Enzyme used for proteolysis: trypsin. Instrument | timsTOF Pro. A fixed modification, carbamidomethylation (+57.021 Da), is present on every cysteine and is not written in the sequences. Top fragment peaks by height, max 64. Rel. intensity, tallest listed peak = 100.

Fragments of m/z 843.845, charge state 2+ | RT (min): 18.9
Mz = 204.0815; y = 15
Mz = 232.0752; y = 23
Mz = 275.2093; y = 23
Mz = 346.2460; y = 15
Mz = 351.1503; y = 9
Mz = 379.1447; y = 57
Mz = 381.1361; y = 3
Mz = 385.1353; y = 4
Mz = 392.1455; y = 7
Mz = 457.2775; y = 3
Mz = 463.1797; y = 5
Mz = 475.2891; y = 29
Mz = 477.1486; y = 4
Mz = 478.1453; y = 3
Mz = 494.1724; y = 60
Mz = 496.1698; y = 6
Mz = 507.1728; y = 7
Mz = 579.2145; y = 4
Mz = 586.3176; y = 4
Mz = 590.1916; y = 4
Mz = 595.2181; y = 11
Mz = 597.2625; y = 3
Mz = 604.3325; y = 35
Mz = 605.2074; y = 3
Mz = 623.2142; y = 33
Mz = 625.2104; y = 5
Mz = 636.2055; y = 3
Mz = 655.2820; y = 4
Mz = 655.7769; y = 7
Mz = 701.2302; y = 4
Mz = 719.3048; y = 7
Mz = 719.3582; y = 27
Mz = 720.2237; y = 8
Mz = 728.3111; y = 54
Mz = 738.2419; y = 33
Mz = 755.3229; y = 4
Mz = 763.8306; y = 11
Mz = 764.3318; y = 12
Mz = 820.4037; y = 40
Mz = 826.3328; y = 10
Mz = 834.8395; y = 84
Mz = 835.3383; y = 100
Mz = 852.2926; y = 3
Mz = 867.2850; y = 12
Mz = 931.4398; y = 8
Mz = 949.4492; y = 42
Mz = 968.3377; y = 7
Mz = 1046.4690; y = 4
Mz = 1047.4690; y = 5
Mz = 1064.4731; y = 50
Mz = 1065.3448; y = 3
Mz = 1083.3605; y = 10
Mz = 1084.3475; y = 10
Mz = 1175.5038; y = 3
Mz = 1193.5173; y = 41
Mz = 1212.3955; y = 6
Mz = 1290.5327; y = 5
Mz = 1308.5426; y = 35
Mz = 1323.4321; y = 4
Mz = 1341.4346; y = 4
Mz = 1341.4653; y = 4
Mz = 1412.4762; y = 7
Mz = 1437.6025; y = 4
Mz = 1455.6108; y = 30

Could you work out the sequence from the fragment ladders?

Since the precursor at m/z 843.845 has charge 2+, its neutral mass is 1685.675 Da.

y-ion series, C-terminus onward, starting at 19.018 (water plus a proton):
y2 275.2093: +256.1915 = a gap consistent with K + K
y3 346.2460: +71.0367 = A
y4 475.2891: +129.0431 = a gap consistent with E
y5 604.3325: +129.0434 = E
y6 719.3582: +115.0257 = D
y7 820.4037: +101.0455 = T
y8 949.4492: +129.0455 = E
y9 1064.4731: +115.0239 = D
y10 1193.5173: +129.0442 = E
y11 1308.5426: +115.0253 = D
y12 1455.6108: +147.0682 = F
Going from the last y ion to the whole peptide (MH+): 231.07 = a gap that fits A + C(+57.02) (order open)

b ladder as read from the N-terminus, with a proton (1.007) as the base:
b2 232.0752: +231.0679 = a gap that fits A + C(+57.02) (order open)
b3 379.1447: +147.0695 = F
b4 494.1724: +115.0277 = D
b5 623.2142: +129.0418 = E
b6 738.2419: +115.0277 = D
b7 867.2850: +129.0431 = E
b8 968.3377: +101.0527 = T
b9 1083.3605: +115.0228 = D
b10 1212.3955: +129.0350 = E
b11 1341.4346: +129.0391 = a gap consistent with E
b12 1412.4762: +71.0416 = A
From the final b ion to the full peptide (MH+, water subtracted): 256.20 = a gap consistent with K + K

Sequence with mass gaps: {231.0679}FDEDETDE{129.0391}A{256.1915}.

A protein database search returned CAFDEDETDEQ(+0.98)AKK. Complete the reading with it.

- C(+57.02)A: calculated 231.068, observed 231.0679
- Q(+0.98): calculated 129.043, observed 129.0391
- KK: calculated 256.190, observed 256.1915
Peptide mass: 1685.673 Da (calculated).

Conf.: secure, 99%
Annotation: a2 204.0815 | b2 232.0752 | y2 275.2093 | y3 346.2460 | a3 351.1503 | b3 379.1447 | internal FDE 392.1455 | y4-H2O 457.2775 | internal AFDE 463.1797 | y4 475.2891 | b4 494.1724 | internal FDED 507.1728 | y5-H2O 586.3176 | a5 595.2181 | y10++ 597.2625 | y5 604.3325 | b5-H2O 605.2074 | b5 623.2142 | y12-H2O++ 719.3048 | y6 719.3582 | b6-H2O 720.2237 | y12++ 728.3111 | b6 738.2419 | y13-NH3++ 755.3229 | y13++ 763.8306 | y13++ isotope 764.3318 | y7 820.4037 | parent-H2O++ 834.8395 | parent-NH3++ 835.3383 | b7 867.2850 | y8-H2O 931.4398 | y8 949.4492 | b8 968.3377 | y9-H2O 1046.4690 | y9-H2O isotope 1047.4690 | y9 1064.4731 | b9-H2O 1065.3448 | b9 1083.3605 | y10-H2O 1175.5038 | y10 1193.5173 | b10 1212.3955 | y11-H2O 1290.5327 | y11 1308.5426 | b11-H2O 1323.4321 | b11 1341.4346 | b12 1412.4762 | y12-H2O 1437.6025 | y12 1455.6108